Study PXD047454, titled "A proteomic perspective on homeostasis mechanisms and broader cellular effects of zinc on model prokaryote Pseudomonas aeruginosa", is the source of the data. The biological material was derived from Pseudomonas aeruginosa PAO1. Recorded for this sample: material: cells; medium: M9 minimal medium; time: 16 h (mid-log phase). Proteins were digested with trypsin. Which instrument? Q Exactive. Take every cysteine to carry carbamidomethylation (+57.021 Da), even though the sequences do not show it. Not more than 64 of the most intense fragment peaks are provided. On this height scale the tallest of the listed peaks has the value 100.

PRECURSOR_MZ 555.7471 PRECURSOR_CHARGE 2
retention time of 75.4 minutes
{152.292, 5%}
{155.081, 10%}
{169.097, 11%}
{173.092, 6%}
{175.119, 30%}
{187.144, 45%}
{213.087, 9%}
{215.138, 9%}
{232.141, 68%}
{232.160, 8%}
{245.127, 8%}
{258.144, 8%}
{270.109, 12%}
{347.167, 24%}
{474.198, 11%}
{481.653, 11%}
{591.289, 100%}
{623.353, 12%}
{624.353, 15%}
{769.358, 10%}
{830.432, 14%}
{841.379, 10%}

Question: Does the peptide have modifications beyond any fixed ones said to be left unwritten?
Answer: Yes, this peptide carries deamidation on N8.

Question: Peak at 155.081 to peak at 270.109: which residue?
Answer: Delta = 115.028; match: aspartate (D) (residue mass 115.027).

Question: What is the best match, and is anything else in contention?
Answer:
  GPDSYPFN[Deamidated]GR (very high, 99%)

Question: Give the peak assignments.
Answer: 591.29 is y(5), 232.14 is y(2), 175.12 is y(1), 347.17 is y(3), 270.11 is b(3), 841.38 is y(7), 155.08 is b(2), 213.09 is int. PD, 245.13 is int. PF

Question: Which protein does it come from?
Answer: Probable glyceraldehyde-3-phosphate dehydrogenase (PA2323, Q9I1F5), residues 479 to 488.

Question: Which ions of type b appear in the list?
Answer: b2 and b3.